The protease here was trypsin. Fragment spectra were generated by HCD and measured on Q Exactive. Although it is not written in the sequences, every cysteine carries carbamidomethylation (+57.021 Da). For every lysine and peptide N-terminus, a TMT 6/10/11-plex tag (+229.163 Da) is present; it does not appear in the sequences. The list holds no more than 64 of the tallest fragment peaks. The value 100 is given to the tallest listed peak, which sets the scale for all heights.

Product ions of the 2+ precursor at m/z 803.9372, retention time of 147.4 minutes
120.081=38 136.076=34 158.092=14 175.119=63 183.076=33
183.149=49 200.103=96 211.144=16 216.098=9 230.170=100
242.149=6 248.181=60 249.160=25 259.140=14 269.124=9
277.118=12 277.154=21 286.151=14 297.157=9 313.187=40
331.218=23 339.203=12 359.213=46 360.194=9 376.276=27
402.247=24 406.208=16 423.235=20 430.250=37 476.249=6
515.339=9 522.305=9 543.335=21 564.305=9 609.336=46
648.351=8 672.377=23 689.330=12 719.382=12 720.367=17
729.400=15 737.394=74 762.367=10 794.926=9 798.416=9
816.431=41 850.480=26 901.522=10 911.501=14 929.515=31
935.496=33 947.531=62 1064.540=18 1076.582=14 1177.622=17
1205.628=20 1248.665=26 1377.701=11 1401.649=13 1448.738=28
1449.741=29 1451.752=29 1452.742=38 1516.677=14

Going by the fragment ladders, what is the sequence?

The precursor, m/z 803.9372 with charge state 2+, has neutral mass 1605.860 Da.

y series, read from the C-terminus, starting from water plus a proton (19.018):
y1 175.119: +156.101 = R
y3 402.247: +227.128 = a gap that may be A + R, or L/I + N, or Q + V (this step gives no order)
y(n) 935.496: +533.249 = a gap (residues unknown)
y(n) 1064.540: +129.044 = E
y(n) 1177.622: +113.082 = L/I
y(n) 1248.665: +71.043 = A
Spacing between the final y ion and MH+: 358.20 = E with the terminal +229.16

Beginning at a proton (1.007), read the b ions from the N-terminus:
b1 359.213: +358.206 = E with the terminal +229.16
b2 430.250: +71.037 = A
b3 543.335: +113.085 = L/I
b4 672.377: +129.042 = E
b5 729.400: +57.023 = G
b6 816.431: +87.031 = S
b7 929.515: +113.084 = L/I
b8 1076.582: +147.067 = F
b9 1205.628: +129.046 = E
Last b ion to whole peptide (MH+, less water): 383.23 = a gap (residues unknown)

That gives EALEGSLFE[227.128]R; these steps do not settle the rest. L is written for L/I.

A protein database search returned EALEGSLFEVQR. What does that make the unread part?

VQ accounts for the 227.128 gap (calc. 227.127).
Peptide mass: 1605.857 Da (calculated).

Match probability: 99%
Matched peaks:
* 120.081 = imm(F)
* 158.092 = y_1-NH3
* 175.119 = y_1
* 230.170 = cleaved tag
* 286.151 = y_2-NH3
* 331.218 = a_1
* 359.213 = b_1
* 402.247 = y_3
* 430.250 = b_2
* 515.339 = a_3
* 543.335 = b_3
* 672.377 = b_4
* 729.400 = b_5
* 794.926 = precursor-H2O²⁺
* 798.416 = b_6-H2O
* 816.431 = b_6
* 901.522 = a_7
* 911.501 = b_7-H2O
* 929.515 = b_7
* 935.496 = y_8
* 1064.540 = y_9
* 1076.582 = b_8
* 1177.622 = y_10
* 1205.628 = b_9
* 1248.665 = y_11